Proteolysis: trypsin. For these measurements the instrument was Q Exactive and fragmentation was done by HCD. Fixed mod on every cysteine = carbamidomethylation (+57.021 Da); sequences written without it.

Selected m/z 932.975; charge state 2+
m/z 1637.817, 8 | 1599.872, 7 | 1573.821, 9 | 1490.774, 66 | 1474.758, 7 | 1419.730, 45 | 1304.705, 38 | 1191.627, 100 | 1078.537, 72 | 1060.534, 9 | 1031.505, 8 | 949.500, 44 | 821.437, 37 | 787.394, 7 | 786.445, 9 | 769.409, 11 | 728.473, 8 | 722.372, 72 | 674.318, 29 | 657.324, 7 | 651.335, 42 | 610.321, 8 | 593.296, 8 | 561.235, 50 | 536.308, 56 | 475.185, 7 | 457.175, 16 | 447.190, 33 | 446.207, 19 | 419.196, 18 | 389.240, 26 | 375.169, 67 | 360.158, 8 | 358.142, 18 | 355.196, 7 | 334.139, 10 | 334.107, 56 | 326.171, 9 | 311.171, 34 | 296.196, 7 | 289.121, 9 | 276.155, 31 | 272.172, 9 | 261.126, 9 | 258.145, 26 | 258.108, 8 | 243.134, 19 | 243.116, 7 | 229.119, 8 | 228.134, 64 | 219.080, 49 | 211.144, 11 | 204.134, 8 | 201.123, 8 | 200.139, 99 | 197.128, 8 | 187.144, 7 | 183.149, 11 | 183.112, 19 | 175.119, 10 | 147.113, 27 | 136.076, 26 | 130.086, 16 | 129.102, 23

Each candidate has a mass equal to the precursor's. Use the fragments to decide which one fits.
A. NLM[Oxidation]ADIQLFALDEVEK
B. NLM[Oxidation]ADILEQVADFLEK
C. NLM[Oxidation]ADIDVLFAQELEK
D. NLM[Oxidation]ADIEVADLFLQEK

(B)
Matching the b and y ions to the spectrum gives 12 for A, 20 for B, 13 for C and 12 for D.

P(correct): 0.99
Annotation: {"129.10": "y1-18", "130.09": "y1-17", "147.11": "y1", "200.14": "a2", "201.12": "internal-DI-28", "219.08": "internal-M[Oxidation]A", "228.13": "b2", "229.12": "internal-DI", "243.13": "internal-LE", "258.11": "internal-EQ", "258.15": "y2-18", "261.13": "internal-LM[Oxidation]", "276.16": "y2", "311.17": "b3-64", "334.11": "internal-M[Oxidation]AD", "334.14": "internal-ADF", "358.14": "b3-17", "375.17": "b3", "389.24": "y3", "446.21": "b4", "447.19": "internal-LM[Oxidation]AD", "536.31": "y4", "561.24": "b5", "610.32": "b6-64", "651.34": "y5", "674.32": "b6", "722.37": "y6", "787.39": "b7", "821.44": "y7", "949.50": "y8", "1060.53": "y9-18", "1078.54": "y9", "1191.63": "y10", "1304.71": "y11", "1419.73": "y12", "1490.77": "y13", "1637.82": "y14"}